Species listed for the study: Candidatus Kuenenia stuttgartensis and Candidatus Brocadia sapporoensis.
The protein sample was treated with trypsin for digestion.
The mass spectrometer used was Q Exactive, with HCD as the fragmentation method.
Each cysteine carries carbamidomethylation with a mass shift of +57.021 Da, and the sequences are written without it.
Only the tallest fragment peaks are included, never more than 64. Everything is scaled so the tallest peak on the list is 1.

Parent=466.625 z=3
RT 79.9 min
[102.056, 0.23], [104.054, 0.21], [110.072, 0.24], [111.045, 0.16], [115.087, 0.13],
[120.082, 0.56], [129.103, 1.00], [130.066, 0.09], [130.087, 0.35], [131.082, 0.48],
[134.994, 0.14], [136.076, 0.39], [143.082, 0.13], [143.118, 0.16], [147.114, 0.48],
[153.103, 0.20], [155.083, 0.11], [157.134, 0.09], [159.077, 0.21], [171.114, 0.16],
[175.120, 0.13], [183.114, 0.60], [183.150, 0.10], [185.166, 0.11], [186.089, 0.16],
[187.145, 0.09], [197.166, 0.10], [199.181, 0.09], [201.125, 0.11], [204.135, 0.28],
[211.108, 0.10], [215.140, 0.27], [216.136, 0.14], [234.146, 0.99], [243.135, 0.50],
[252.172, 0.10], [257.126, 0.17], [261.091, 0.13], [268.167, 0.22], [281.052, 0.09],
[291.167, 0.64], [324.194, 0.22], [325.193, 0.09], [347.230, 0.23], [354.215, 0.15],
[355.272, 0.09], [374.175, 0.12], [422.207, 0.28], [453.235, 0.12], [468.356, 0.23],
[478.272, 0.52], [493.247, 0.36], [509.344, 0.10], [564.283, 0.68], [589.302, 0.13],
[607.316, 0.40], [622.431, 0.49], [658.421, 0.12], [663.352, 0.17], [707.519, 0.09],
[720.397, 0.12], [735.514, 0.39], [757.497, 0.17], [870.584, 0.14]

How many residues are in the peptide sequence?
Peptide length = 14 residues.

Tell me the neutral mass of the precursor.
The neutral mass is 1396.853 Da, from (m/z − 1.00728) × 3.

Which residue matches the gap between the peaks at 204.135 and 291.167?
Observed 87.032, residue mass 87.032, matched to serine (S).

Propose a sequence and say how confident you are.
KLIIPGLVAAMSGK
Certainty: 99%

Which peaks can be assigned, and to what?
147.114	y1
204.135	y2
291.167	y3
422.207	y4
493.247	y5
564.283	y6
663.352	y7
355.272	b3
468.356	b4
622.431	b6
735.514	b7
129.103	y1-H2O
130.087	y1-NH3
707.519	a7
268.167	int. IPG
104.054	Imm-M

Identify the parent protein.
Corrinoid/iron-sulfur protein large subunit (acsC_1, A0A2C9CDH8, Kuenenia stuttgartiensis), residues 404 to 417 (shared; other genes: 1).